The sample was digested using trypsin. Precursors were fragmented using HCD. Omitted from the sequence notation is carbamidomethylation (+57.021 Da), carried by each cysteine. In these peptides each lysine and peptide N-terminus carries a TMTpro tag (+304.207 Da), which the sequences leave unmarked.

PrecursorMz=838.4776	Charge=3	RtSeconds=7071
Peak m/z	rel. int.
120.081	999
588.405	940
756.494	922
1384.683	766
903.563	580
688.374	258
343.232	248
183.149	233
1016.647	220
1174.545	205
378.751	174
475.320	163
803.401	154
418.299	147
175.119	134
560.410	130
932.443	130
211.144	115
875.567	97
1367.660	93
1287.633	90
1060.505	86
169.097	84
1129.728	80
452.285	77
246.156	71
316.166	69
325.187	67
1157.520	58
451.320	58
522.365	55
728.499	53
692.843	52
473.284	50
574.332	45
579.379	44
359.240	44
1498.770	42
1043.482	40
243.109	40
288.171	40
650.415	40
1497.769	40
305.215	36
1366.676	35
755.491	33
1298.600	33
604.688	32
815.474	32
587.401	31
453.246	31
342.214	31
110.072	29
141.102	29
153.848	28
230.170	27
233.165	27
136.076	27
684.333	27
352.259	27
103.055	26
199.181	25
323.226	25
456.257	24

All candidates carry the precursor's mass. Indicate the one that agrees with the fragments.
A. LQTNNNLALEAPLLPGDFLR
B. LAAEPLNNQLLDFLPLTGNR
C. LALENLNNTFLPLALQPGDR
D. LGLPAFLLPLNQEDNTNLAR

D.

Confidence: almost certain
Fragment ions: 120.081 (immonium F); 141.102 (int(PA-28)); 169.097 (int(PA)); 175.119 (y1); 183.149 (int(LP-28)); 211.144 (int(LP)); 243.109 (int(NQ)); 246.156 (y2); 305.215 (intact tag); 316.166 (int(PAF)); 325.187 (int(PLN)); 342.214 (y3-17); 359.240 (y3); 418.299 (b1); 453.246 (int(PLNQ)); 456.257 (y4-17); 473.284 (y4); 475.320 (b2); 560.410 (a3); 574.332 (y5); 588.405 (b3); 684.333 (y12-17^2); 688.374 (y6); 692.843 (y12^2); 728.499 (a5); 756.494 (b5); 803.401 (y7); 875.567 (a6); 903.563 (b6); 932.443 (y8); 1016.647 (b7); 1043.482 (y9-17); 1060.505 (y9); 1129.728 (b8); 1157.520 (y10-17); 1174.545 (y10); 1287.633 (y11); 1366.676 (y12-18); 1367.660 (y12-17); 1384.683 (y12); 1497.769 (y13); 1498.770 (y13 M+1)